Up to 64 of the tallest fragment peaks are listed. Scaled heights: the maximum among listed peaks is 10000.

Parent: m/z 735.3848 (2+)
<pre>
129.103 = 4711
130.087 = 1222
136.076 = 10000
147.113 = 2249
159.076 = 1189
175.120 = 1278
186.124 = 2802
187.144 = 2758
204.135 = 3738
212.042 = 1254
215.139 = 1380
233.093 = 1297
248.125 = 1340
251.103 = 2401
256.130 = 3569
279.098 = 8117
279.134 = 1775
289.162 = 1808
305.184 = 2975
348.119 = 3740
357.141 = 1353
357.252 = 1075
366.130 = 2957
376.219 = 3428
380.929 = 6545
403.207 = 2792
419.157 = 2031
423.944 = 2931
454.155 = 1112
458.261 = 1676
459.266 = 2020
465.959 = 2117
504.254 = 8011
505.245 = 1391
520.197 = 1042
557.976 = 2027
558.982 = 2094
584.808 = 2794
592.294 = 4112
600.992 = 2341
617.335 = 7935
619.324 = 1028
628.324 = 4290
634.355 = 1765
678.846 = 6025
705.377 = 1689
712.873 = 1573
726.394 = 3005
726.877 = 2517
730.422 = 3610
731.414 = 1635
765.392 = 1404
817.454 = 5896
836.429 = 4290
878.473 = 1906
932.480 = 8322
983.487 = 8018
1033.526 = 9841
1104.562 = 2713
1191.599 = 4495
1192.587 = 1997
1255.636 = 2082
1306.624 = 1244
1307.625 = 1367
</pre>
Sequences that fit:
  ITSK[Carbamidomethyl]FMITDATGK [0.90]
Theoretical neutral mass: 1468.7596 Da; Precursor mass error: -3.1 ppm; Intensity explained: 38%; Protein: 5'-3' exoribonuclease 1 (XRN1, P22147); Protein positions: 1001-1013; Species: Saccharomyces cerevisiae; Observed mass: 1468.755 Da; Stretches of unproven order: T8-D9
Interpreted peaks: 147.113 -> y1 | 204.135 -> y2 | 305.184 -> y3 | 376.219 -> y4 | 592.294 -> y6 | 705.377 -> y7 | 836.429 -> y8 | 983.487 -> y9 | 584.808 -> y10 2+ | 1255.636 -> y11 | 628.324 -> y11 2+ | 678.846 -> y12 2+ | 215.139 -> b2 | 634.355 -> b5 | 765.392 -> b6 | 878.473 -> b7 | 129.103 -> y1-H2O | 130.087 -> y1-NH3 | 186.124 -> y2-H2O | 619.324 -> y11-H2O 2+ | 617.335 -> b5-NH3 | 1306.624 -> b12-NH3 | 187.144 -> a2 | 726.877 -> parent-NH3 2+ | 1307.625 -> b12-NH3 isotope

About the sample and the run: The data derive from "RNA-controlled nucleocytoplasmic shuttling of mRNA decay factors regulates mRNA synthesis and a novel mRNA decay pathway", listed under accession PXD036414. Sample: Saccharomyces cerevisiae. Sample conditions: treatment: anti-FLAG pull-down (bait Xrn1-FLAG); extract: SDS-PAGE in-gel tryptic digest. Digestion was done with trypsin. Instrument: Q Exactive; fragmentation: HCD.